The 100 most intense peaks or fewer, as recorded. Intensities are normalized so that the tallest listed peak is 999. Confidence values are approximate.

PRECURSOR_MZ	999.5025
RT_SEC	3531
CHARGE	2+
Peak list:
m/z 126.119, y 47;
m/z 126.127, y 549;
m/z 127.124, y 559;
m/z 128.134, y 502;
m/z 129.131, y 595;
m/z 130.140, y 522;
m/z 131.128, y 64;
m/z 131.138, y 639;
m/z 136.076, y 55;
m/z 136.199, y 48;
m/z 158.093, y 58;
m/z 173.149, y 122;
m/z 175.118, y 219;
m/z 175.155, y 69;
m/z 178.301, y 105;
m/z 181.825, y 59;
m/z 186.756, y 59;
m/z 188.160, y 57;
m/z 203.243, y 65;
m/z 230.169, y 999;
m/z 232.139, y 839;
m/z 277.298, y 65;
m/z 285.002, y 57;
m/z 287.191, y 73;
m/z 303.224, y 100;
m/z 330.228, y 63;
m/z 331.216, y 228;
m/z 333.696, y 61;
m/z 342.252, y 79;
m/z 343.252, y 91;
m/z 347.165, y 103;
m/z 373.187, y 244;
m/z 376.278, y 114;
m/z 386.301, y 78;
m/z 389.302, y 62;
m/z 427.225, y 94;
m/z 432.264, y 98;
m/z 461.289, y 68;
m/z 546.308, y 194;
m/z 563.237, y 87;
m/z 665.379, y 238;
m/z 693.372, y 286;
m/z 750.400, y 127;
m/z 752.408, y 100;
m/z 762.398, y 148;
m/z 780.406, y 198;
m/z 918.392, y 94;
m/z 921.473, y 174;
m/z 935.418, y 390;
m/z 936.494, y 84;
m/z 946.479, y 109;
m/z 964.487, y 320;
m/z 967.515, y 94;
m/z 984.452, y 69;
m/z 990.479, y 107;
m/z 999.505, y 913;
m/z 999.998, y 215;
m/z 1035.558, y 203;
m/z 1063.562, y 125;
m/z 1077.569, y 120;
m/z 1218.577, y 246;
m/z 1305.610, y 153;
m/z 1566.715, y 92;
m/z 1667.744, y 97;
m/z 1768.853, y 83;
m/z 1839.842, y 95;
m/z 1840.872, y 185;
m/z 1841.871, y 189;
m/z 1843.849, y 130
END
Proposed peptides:
1. [TMT6plex]-TTGGFSPSVPFQSEDGR (confidence 90%)
PTMs: a TMT 6/10/11-plex tag on the N-terminus
Monoisotopic mass: 1996.9693 Da
Precursor error: +10.6 ppm
Cleavages seen: 11 of 16
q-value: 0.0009
Protein match: Bridge-like lipid transfer protein family member 1 (Bltp1, A2AAE1)
Position in protein: 3701-3717
Taxon: Mus musculus
Measured neutral mass: 1996.990 Da
Residues the ladder does not order: P7-S8, P10-Q12, S13-E14
Matched peaks: tag reporter at 126.119 | tag reporter at 126.127 | tag reporter at 127.124 | tag reporter at 128.134 | tag reporter at 129.131 | tag reporter at 130.140 | tag reporter at 131.138 | y1-NH3 at 158.093 | y1 at 175.118 | whole tag at 230.169 | y2 at 232.139 | a1 at 303.224 | b1 at 331.216 | y3 at 347.165 | int(PFQ) at 373.187 | b2 at 432.264 | a3 at 461.289 | b4 at 546.308 | y5 at 563.237 | a5 at 665.379 | b5 at 693.372 | a6 at 752.408 | b6-H2O at 762.398 | b6 at 780.406 | y8-NH3 at 918.392 | y8 at 935.418 | a8 at 936.494 | b8-H2O at 946.479 | b8 at 964.487 | precursor-H2O(2+) at 990.479 | a9 at 1035.558 | b9 at 1063.562 | y11 at 1218.577 | y12 at 1305.610 | y15 at 1566.715 | y16 at 1667.744

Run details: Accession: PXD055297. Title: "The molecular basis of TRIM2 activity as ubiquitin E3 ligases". The study covers Homo sapiens and Mus musculus. Conditions of this sample: method: TMT isobaric labelling, high pH reversed-phase fractionation, nanoLC-MS/MS DDA; fraction: fraction 10. Proteolytic enzyme: trypsin. The technique used to fragment the peptides was HCD.